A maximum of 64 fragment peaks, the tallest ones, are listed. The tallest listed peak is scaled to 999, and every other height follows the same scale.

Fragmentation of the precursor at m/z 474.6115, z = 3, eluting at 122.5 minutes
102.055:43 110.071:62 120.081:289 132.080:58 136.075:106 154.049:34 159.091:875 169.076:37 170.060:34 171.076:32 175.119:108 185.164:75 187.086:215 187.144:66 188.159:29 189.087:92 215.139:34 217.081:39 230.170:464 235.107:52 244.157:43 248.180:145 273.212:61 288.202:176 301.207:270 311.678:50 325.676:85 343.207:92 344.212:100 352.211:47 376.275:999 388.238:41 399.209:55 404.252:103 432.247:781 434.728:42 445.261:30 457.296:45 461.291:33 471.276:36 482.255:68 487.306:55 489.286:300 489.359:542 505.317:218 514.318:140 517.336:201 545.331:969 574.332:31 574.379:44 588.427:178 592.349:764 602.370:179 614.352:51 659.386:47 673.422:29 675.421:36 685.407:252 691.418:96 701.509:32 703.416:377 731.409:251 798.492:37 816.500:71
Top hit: [TMT6plex]-AMLWVSEK[TMT6plex]
Estimated confidence: confident, 99%
Other possibilities: none
Mods: a TMT 6/10/11-plex tag on the N-terminus and a TMT 6/10/11-plex tag on K8
Molecular formula: C60[13C]8H110N12[15N]2O16S
Share of listed intensity explained: 61%
Bonds covered: 7 of 7
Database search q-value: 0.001
Fragment annotation: {"y1": 376.275, "y2": 505.317, "y3": 592.349, "y4": 691.418, "b1": 301.207, "b2": 432.247, "b3": 545.331, "b4": 731.409, "y2-18": 487.306, "y2-18^2+": 244.157, "a1": 273.212, "a2": 404.252, "a3": 517.336, "a4": 703.416, "int SE-28": 189.087, "int SE": 217.081, "immonium E": 102.055, "immonium W": 159.091, "tag ion": 230.170}

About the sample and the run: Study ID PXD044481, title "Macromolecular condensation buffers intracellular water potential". Sample origin: Mus musculus. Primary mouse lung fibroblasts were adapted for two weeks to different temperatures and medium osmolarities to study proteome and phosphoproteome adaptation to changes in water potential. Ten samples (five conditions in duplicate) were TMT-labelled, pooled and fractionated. The sample: material: primary lung fibroblasts; tmt channels: control, hypoosmotic, hyperosmotic, low temperature, high temperature (duplicates) mixed in one run. Cleavage enzyme: trypsin. Note that the data were acquired on Q Exactive with HCD fragmentation.